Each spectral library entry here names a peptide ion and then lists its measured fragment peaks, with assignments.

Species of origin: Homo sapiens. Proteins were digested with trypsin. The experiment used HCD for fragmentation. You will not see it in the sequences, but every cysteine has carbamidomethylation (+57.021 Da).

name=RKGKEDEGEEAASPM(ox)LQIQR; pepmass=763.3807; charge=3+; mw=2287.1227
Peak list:
129.102,33;
159.076,10 AS internal;
175.119,20 y1+;
245.095,10 PM(ox) internal;
288.101,14;
303.177,13 y2+;
306.111,9;
316.114,9 EGE internal;
414.270,9;
416.260,20 y3+;
419.250,34 y7-CH4SO++;
422.218,10 b7++;
450.729,11 b8++;
451.249,87 y7++;
487.296,10;
494.764,16 y8++;
501.253,10;
515.250,36 b9++;
544.319,23 y4+;
556.280,23;
570.765,11 b10-H2O++;
579.771,45 b10++;
592.782,12;
601.292,19;
606.283,17 b11-H2O++;
615.290,64 b11++;
636.810,14;
641.803,12 b12-H2O++;
650.808,48 b12++;
657.403,33 y5+;
670.852,19;
685.319,12 b13-H2O++;
694.323,30 b13++;
698.395,17;
706.370,27;
714.388,19 b6+;
729.424,11;
740.445,11 y6-CH4SO+;
753.907,12;
799.444,11;
804.437,13 y6+;
837.492,100 y7-CH4SO+;
844.450,16;
845.449,17;
901.491,82 y7+;
924.524,46 y8-CH4SO+;
959.470,16;
973.496,17;
974.496,23;
988.522,43 y8+;
995.560,31 y9-CH4SO+;
1029.493,18 b9+;
1059.559,26 y9+;
1066.601,17 y10-CH4SO+;
1110.548,13;
1111.554,34;
1122.535,19;
1130.608,12;
1158.536,14 b10+;
1212.602,28;
1229.572,12 b11+;
1300.606,14 b12+;
1369.628,15 b13-H2O+;
1387.644,11 b13+
Chance of being right: 0.98